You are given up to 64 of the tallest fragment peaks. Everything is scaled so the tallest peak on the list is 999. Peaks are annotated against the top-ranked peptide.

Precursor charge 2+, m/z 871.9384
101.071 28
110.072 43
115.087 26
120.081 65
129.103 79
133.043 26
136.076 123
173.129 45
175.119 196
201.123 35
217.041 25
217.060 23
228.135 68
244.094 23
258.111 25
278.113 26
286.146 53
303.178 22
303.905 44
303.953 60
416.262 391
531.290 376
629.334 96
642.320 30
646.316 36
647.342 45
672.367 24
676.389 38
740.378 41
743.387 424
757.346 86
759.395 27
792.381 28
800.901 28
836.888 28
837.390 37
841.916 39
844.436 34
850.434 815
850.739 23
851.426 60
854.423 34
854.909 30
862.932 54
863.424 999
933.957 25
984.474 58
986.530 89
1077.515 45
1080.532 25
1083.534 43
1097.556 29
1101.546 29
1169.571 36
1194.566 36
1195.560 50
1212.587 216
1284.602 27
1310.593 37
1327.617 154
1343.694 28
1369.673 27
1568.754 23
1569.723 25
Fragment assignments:
imm. Q 101.071
a1 115.087
y1 175.119
internal-NL 228.135
b2 258.111
y2 303.178
y3 416.262
y4 531.290
y10^2+ 629.334
b5 642.320
y5 646.316
y12^2+ 743.387
b6 757.346
y6 759.395
y13-NH3^2+ 792.381
y13^2+ 800.901
p-H2O^2+ 862.932
p-NH3^2+ 863.424
b8 984.474
y8 986.530
b9-NH3 1080.532
y9-H2O 1083.534
b9 1097.556
y9 1101.546
b10-H2O 1194.566
b10-NH3 1195.560
b10 1212.587
b11-NH3 1310.593
b11 1327.617
y11-NH3 1369.673
b13 1568.754
Candidate: (+43.01)-VDVERDNLIDDLQR - very likely
Formula: C71H119N23O28
Calculated mass: 1741.8595 Da
Error: +1.6 ppm
From protein: Desmin (Des, P31001)
Neutral mass: 1741.862 Da
Order taken from the database: V3-E4, N7-L8

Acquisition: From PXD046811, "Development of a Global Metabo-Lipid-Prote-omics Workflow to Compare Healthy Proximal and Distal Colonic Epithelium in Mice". The biological source of the sample is Mus musculus. Conditions of this sample: genotype: wild type; health: healthy. Digestion was done with trypsin. Mass spectrometer: Q Exactive HF-X. Fragmentation method: HCD.